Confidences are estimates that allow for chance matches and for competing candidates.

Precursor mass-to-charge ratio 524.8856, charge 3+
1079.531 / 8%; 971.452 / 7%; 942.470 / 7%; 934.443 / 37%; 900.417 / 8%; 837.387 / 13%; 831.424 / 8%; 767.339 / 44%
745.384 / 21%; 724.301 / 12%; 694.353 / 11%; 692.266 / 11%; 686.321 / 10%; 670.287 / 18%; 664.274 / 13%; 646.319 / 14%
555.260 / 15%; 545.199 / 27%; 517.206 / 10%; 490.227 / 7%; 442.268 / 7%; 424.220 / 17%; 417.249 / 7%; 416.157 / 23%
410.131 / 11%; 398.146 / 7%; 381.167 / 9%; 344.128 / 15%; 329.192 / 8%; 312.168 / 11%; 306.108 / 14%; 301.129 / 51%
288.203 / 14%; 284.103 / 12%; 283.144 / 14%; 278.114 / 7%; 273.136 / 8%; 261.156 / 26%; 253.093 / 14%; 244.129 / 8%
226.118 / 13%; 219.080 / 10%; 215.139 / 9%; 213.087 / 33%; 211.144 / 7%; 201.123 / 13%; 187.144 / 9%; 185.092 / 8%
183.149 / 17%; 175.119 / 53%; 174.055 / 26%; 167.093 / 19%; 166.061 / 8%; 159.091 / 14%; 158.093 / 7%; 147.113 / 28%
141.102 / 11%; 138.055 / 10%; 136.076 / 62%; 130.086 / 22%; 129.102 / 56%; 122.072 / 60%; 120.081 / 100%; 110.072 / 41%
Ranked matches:
1) YHDEFNPDMYNK	confident, 99%
Modified residues: none; Formula: C70H93N17O23S; Calculated mass: 1571.6351 Da; Precursor error: -0.1 ppm; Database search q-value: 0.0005; Observed mass: 1571.635 Da; Order not shown by the fragments: Y1-H2
Identified fragments: 147.113 is y1; 261.156 is y2; 424.220 is y3; 555.260 is y4; 670.287 is y5; 767.339 is y6; 301.129 is b2; 416.157 is b3; 545.199 is b4; 692.266 is b5; 129.102 is y1-H2O; 130.086 is y1-NH3; 244.129 is y2-NH3; 398.146 is b3-H2O; 273.136 is a2; 517.206 is a4; 664.274 is a5; 185.092 is PD-CO internal; 213.087 is PD internal; 253.093 is HD internal; 278.114 is YN internal; 344.128 is PDM internal; 110.072 is Imm-H; 120.081 is Imm-F; 136.076 is Imm-Y

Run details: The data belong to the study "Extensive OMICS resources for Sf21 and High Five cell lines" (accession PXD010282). Species in the dataset: Spodoptera frugiperda and Trichoplusia ni. Sample conditions: strain: Sf21; material: cells; extract: tryptic peptides, high pH reversed-phase prefractionated; method: MaxQuant Andromeda peak list, HCD FTMS. Proteins were subjected to digestion with trypsin. The software merged each recognised isotope cluster into one peak at charge 1.